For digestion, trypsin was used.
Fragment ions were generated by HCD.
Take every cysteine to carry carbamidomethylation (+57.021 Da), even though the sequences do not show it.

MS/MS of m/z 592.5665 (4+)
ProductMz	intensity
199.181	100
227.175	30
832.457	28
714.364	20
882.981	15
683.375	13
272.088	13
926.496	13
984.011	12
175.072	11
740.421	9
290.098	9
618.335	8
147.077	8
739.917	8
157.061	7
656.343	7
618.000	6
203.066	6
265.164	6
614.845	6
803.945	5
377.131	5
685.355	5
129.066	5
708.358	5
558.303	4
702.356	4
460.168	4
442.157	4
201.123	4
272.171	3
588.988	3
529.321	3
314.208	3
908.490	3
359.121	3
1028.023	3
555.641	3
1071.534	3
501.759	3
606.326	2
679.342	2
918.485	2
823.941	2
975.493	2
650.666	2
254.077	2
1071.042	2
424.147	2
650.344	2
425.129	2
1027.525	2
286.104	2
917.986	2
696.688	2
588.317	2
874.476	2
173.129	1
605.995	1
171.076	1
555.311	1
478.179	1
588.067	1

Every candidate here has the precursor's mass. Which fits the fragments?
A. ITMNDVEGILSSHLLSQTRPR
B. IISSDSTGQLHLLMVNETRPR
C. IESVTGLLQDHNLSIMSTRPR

B, IISSDSTGQLHLLMVNETRPR. Matched b and y ions per candidate: 3 for A, 23 for B and 4 for C.

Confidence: 99%
Identified fragments:
199.181 a2
227.175 b2
832.457 y14++
714.364 y19+++
882.981 y15++
683.375 b13++
272.088 int. SSD-H2O
926.496 y16++
984.011 y17++
175.072 int. SS
740.421 y12++ 13C
290.098 int. SSD
618.335 y16+++ 13C
147.077 int. SS-CO
739.917 y12++
157.061 int. SS-H2O
656.343 y17+++
618.000 y16+++
203.066 int. SD
265.164 y4++
614.845 y10++
803.945 y13++
377.131 int. SSDS
685.355 y18+++
558.303 y9++
201.123 int. IS
272.171 y2
588.988 y15+++
529.321 y4
314.208 b3
1028.023 y18++ 13C
555.641 y14+++ 13C
1071.534 y19++ 13C
501.759 y8++
606.326 y10-NH3++
918.485 y16-NH3++ 13C
823.941 y14-NH3++
975.493 y17-NH3++
1071.042 y19++
1027.525 y18++
917.986 y16-NH3++
588.317 precursor-H2O++++ 13C
173.129 int. IS-CO
555.311 y14+++
588.067 precursor-H2O++++